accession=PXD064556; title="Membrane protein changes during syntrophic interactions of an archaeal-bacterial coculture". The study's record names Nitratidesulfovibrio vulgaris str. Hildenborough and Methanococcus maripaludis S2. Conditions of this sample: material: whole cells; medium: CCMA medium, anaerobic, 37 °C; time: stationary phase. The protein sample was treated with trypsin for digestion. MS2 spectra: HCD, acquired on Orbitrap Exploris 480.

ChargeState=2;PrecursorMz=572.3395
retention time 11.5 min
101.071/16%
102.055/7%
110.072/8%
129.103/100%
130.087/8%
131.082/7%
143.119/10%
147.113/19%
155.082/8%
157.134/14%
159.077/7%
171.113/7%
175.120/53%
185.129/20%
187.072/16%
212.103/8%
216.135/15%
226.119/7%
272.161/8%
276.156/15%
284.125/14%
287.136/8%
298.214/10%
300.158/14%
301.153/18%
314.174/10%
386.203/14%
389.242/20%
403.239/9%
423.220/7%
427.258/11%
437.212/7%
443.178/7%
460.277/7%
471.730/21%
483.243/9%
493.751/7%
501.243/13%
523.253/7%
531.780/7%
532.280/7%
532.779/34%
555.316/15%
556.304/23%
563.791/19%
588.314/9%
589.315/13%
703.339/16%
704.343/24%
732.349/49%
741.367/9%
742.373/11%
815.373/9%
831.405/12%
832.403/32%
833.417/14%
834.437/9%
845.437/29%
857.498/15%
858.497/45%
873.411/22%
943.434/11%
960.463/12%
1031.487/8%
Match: ASKPMIIAANK
Probability correct: 70%
Close rivals: n/a
Peak annotations: 147.113 is y1; 857.498 is y8; 159.077 is b2; 129.103 is y1-H2O; 130.087 is y1-NH3; 386.203 is y4-NH3; 131.082 is a2